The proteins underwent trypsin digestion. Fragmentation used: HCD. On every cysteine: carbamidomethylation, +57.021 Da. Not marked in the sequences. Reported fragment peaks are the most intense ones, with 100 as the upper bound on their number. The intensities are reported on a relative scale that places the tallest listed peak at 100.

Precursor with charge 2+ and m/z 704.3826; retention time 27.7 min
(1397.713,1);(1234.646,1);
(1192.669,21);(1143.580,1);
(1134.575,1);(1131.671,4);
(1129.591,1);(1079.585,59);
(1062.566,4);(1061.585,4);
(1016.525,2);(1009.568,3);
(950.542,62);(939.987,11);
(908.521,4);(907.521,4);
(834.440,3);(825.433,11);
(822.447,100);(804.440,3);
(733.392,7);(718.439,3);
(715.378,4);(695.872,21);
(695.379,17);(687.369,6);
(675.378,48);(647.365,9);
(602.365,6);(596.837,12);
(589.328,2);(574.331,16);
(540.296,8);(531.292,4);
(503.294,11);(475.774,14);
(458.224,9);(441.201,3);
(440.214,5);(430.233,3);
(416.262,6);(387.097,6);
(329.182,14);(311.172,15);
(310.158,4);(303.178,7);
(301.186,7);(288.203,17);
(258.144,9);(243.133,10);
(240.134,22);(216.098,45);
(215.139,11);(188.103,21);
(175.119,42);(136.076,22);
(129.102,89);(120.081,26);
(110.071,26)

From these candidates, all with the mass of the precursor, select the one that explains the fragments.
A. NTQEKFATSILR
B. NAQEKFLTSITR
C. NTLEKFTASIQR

C, which is NTLEKFTASIQR. b and y ions matched to peaks: 6 for A, 2 for B and 19 for C.

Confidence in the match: very high
Ion assignments: 175.12 y1 | 303.18 y2 | 416.26 y3 | 503.29 y4 | 574.33 y5 | 675.38 y6 | 822.45 y7 | 950.54 y8 | 475.77 y8^2+ | 1079.59 y9 | 540.30 y9^2+ | 1192.67 y10 | 596.84 y10^2+ | 647.37 y11^2+ | 216.10 b2 | 329.18 b3 | 458.22 b4 | 733.39 b6 | 834.44 b7 | 804.44 y7-H2O | 1062.57 y9-NH3 | 531.29 y9-H2O^2+ | 311.17 b3-H2O | 440.21 b4-H2O | 441.20 b4-NH3 | 715.38 b6-H2O | 188.10 a2 | 301.19 a3 | 430.23 a4 | 695.38 precursor-H2O^2+ | 695.87 precursor-NH3^2+ | 215.14 internal-TL | 240.13 internal-EK-H2O | 243.13 internal-LE | 258.14 internal-EK | 120.08 imm F